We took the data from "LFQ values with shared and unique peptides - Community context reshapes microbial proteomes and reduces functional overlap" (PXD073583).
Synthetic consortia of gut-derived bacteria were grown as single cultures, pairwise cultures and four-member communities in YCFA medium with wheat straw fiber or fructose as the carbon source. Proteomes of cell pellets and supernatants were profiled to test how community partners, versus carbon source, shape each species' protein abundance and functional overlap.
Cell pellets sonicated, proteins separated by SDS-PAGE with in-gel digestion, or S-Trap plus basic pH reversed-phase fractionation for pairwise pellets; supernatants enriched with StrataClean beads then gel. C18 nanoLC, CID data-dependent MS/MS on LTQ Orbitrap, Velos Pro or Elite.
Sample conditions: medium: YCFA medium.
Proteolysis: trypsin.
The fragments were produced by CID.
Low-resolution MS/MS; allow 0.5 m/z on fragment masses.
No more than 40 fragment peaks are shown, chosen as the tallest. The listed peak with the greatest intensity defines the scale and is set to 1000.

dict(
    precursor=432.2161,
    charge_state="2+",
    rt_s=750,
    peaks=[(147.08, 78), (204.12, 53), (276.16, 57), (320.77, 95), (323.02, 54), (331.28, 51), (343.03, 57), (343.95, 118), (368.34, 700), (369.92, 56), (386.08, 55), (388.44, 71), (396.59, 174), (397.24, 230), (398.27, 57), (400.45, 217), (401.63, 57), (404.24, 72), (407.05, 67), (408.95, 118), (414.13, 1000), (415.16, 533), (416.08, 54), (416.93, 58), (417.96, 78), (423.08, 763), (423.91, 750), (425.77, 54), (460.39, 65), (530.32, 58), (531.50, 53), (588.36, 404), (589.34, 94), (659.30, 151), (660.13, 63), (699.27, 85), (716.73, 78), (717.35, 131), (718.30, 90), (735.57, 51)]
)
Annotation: {"147.08": "y1+ +K", "331.28": "y3+ +AI", "460.39": "y4+ +E", "588.36": "y6+ +GA", "735.57": "y7+ +M[+15.9949]", "368.34": "y7++", "396.59": "y8++ +G", "276.16": "b3+ +AGM[+15.9949]", "404.24": "b5+ +GA", "717.35": "b8+ +EAI", "386.08": "b5-H2O+", "699.27": "b8-H2O+", "423.08": "precursor-H2O++", "589.34": "y6+ iso1"}
Assignment: AGM[+15.9949]GAEAIK
Match probability: 0.90
Molecular formula: C35H62N10O13S; Theoretical neutral mass: 862.4219 Da; Share of listed intensity explained: 39%; Organism: Butyrivibrio fibrisolvens; Order not shown by the fragments: G4-A5, A7-I8